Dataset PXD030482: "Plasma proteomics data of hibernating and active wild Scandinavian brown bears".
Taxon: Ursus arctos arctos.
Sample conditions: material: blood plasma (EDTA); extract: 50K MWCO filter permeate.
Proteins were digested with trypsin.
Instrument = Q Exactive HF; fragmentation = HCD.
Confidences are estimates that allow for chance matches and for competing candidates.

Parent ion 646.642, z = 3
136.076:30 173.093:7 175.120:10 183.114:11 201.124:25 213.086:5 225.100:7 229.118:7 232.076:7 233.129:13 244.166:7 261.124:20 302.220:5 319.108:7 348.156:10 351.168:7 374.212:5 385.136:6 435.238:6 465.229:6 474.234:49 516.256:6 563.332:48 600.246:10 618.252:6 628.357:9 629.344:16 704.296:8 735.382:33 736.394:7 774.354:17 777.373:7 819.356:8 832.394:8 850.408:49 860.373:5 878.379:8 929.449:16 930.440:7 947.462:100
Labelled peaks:
ion	m/z
y2	244.166
y4	563.332
y6	735.382
y7	850.408
y8	947.462
y8++	474.234
b2	229.118
b6	618.252
b8	878.379
y7-H2O	832.394
y8-H2O	929.449
y8-NH3	930.440
y8-H2O++	465.229
b6-H2O	600.246
a2	201.124
int. PN[+0.9840]	213.086
int. AC[+57.0215]	232.076
int. PY-CO	233.129
int. PY	261.124
int. C[+57.0215]AS	319.108
int. SPY	348.156
int. PYI	374.212
int. PN[+0.9840]GD	385.136
immonium Y	136.076
Top hit: EVAC[+57.0215]ASPYIPN[+0.9840]GDYRPK - 98%
Modifications: carbamidomethylation on C4 and deamidation on N11 | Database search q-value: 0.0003 | Residues whose order the peaks leave open: E1-V2, A3-S6, P7-Y8, G12-D13, Y14-R15, P16-K17